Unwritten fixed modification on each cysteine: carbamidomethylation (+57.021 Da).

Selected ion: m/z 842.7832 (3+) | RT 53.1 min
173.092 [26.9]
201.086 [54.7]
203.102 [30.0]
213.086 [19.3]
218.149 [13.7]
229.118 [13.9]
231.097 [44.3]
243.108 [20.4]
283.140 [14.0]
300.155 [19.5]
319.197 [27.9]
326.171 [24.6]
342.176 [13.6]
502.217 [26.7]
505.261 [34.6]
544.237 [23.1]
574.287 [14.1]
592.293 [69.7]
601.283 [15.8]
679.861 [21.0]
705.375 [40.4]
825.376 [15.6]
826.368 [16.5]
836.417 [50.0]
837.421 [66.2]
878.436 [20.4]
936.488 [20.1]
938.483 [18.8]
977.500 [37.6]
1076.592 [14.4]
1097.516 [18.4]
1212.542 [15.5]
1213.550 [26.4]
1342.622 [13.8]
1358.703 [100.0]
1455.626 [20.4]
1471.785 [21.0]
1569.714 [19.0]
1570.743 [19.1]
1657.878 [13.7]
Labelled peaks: 878.436 (y7); 977.500 (y8); 1358.703 (y12); 679.861 (y12²⁺); 1471.785 (y13); 1657.878 (y15); 231.097 (b2); 213.086 (b2-H2O); 326.171 (b3-H2O); 938.483 (b9-H2O); 203.102 (a2); 283.140 (internal PNA)
Sequence: TELSPDIISVIPNAVVSEDFKPR, 0.90
Modifications: none
Precursor error: -3.9 ppm
Bond coverage: 6 of 22
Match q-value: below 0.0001
Source protein: Phosphatidylinositol N-acetylglucosaminyltransferase GPI3 subunit (SPT14, P32363)
Protein positions: 166-188
Species: Saccharomyces cerevisiae

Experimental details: The sample was obtained from Saccharomyces cerevisiae. Conditions of this sample: method: Orbitrap Fusion Lumos, C-terminal FLAG tag dataset. For digestion, trypsin was used.